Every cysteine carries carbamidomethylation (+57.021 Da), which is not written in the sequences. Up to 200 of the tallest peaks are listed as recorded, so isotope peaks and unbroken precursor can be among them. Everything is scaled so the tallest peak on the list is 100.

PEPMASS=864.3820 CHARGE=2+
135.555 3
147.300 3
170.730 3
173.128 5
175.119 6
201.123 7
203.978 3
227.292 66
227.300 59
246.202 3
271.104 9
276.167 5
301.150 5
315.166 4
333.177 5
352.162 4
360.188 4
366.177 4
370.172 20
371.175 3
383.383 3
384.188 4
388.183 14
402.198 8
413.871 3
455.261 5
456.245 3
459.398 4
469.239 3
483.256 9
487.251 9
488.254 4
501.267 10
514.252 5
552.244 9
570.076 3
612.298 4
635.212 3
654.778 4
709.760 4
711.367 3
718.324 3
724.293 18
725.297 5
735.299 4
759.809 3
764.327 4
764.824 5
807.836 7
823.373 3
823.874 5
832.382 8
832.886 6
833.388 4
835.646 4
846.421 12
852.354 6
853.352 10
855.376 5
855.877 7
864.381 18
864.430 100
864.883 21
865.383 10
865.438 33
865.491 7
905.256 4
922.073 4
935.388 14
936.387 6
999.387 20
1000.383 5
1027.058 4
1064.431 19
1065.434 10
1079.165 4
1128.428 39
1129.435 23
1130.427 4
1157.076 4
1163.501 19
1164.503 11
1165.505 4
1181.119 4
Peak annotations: y1 175.119, y2 276.167, y4 552.244, y6 724.293, y7 852.354, y8 999.387, y9 1128.428, y14²⁺ 764.327, y15²⁺ 807.836, b2 201.123, b4 315.166, b5 402.198, b6 501.267, y8-CH4SO 935.388, y9-CH4SO 1064.431, y10-CH4SO 1163.501, y11-H2O²⁺ 654.778, b5-H2O 384.188, b6-H2O 483.256, b8-H2O 711.367, a2 173.128, parent-CH4SO²⁺ 832.382, parent-H2O²⁺ 855.376, parent²⁺ 864.381, GGSV internal 301.150, y6 M+1 725.297, y14²⁺ M+1 764.824, parent-CH4SO²⁺ M+1 832.886, parent-CH4SO²⁺ M+2 833.388, parent-H2O²⁺ M+1 855.877, parent²⁺ M+1 864.883, parent²⁺ M+2 865.383, y8-CH4SO M+1 936.387, y8 M+1 1000.383, y9-CH4SO M+1 1065.434, y9 M+1 1129.435, y10-CH4SO M+1 1164.503, y10-CH4SO M+2 1165.505
Peptide call: ISGGSVVEM[Oxidation]QGDEM[Oxidation]TR
P(correct): 0.99
Mods: oxidation on M9 and oxidation on M14
Explained intensity: 44%
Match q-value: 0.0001
Organism: Homo sapiens
Precursor neutral mass: 1726.749 Da
Stretches of unproven order: G11-D12, E13-M14

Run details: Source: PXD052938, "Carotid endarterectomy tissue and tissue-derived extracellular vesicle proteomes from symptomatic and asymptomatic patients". Sample origin: Homo sapiens. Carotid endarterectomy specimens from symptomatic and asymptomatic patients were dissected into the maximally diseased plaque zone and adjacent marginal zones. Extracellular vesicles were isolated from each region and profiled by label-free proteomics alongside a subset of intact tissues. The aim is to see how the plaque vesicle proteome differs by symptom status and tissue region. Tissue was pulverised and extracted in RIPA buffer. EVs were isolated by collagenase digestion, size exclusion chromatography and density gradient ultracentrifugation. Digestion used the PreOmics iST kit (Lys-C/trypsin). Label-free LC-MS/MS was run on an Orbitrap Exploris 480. The digesting enzyme was trypsin. The spectra come from Orbitrap Exploris 480, and fragmentation was by HCD.